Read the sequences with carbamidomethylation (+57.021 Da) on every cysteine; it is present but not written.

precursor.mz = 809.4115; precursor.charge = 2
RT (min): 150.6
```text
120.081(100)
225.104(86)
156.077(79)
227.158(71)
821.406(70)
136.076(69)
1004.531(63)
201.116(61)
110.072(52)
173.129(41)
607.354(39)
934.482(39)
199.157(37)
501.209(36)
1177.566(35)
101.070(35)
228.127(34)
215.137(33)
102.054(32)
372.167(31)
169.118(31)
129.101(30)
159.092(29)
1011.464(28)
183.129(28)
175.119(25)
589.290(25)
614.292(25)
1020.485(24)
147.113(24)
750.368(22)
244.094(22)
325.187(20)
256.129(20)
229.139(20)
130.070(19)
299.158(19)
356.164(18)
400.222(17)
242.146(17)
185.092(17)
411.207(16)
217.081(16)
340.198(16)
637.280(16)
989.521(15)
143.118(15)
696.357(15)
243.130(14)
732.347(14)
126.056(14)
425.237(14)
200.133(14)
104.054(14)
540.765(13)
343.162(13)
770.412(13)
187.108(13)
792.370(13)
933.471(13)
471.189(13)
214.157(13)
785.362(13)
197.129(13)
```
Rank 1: SHFELPHYPGLLAH
Assignment confidence: very high, 99%
PTMs: none
Formula: C77H108N20O19
Bond coverage: 8 of 13
Protein's organism: Homo sapiens
Neutral mass: 1616.808 Da
Peptide ends: one end was not made by the enzyme
Stretches of unproven order: S1-F3, P6-H7, P9-L11
What each peak is:
immonium E 102.05
immonium H 110.07
immonium F 120.08
immonium Y 136.08
y1 156.08
y3 340.20
b3 372.17
b4 501.21
y6 607.35
b5 614.29
b12^2+ 696.36
y7 770.41
y9 1004.53
b8 1011.46

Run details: Organism of origin: Homo sapiens. Sample details: material: saliva. enzyme=trypsin. The mass spectrometer used for acquisition was Q Exactive.